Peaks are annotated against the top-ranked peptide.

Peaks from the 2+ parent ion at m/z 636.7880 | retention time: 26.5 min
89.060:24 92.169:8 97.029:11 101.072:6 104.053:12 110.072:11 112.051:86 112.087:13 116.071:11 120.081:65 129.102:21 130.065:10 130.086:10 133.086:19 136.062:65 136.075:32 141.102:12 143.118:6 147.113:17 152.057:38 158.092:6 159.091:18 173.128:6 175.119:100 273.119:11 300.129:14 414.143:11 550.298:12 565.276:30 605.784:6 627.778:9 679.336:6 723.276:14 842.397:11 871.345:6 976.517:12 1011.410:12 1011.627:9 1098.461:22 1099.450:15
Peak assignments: 175.119 y(1), 120.081 immonium F, 136.075 immonium Y, 565.276 y(8)++, 1098.461 b(8), 300.129 b(2), 723.276 b(5), 112.087 immonium R-NH3, 550.298 y(4), 104.053 immonium M, 414.143 b(3)-NH3, 273.119 y(2)-NH3, 842.397 y(6), 627.778 p-H2O++, 158.092 y(1)-NH3, 679.336 y(5)
Best match: [Formyl]-DRMYEFLDR (0.80); or none of these (0.20)
Observed mass: 1271.561 Da

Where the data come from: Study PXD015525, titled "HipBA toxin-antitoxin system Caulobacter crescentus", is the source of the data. The sample was taken from Caulobacter vibrioides NA1000. Sample details: strain: NA1000; material: cells; genotype: wild type; time: exponential phase; medium: PYE; extract: SCX fraction, IMAC phosphopeptide enrichment. Digestion was done with trypsin. Instrument: Q Exactive, HCD.